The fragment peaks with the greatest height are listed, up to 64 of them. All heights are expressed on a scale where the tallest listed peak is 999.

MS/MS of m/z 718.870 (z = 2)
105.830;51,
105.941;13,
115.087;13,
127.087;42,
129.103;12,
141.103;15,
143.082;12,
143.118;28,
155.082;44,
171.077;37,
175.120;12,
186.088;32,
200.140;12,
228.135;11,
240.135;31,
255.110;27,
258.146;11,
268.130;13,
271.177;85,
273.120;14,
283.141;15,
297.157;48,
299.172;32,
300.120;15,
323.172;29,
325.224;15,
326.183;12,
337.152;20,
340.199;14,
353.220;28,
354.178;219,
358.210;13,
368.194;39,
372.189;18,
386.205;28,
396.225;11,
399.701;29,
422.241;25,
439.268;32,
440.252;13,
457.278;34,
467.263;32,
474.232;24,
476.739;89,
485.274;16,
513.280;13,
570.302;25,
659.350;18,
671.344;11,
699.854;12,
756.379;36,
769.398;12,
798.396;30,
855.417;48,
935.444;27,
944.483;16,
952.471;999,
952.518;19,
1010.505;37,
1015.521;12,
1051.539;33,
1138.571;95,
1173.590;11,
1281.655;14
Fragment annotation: 175.120: y1 +R; 513.280: y5; 570.302: y6 +G; 798.396: y8 +PM; 399.701: y8²⁺; 855.417: y9 +G; 952.471: y10 +P; 476.739: y10²⁺; 1051.539: y11 +V; 1138.571: y12 +S; 186.088: b3 +AGG; 299.172: b4 +I; 386.205: b5 +S; 485.274: b6 +V; 935.444: y10-NH3; 368.194: b5-H2O; 467.263: b6-H2O; 271.177: a4; 358.210: a5; 457.278: a6; 127.087: PG-CO internal; 155.082: PG internal; 228.135: GGI internal; 240.135: GIS-H2O internal; 258.146: GIS internal
Suggested sequence: AGGISVPGPMGPSGPR
Probability: 99%
PTMs: none
Theoretical neutral mass: 1435.7242 Da
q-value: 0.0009
Neutral mass: 1435.725 Da
Order not shown by the fragments: A1-G3, P9-M10, P12-P15

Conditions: The sample: organism: Panthera leo; material: bone; setting: modern museum specimen; extract: ammonium bicarbonate extraction, trypsin digestion. The protease used was trypsin. Instrument = Orbitrap Exploris 480; fragmentation = HCD.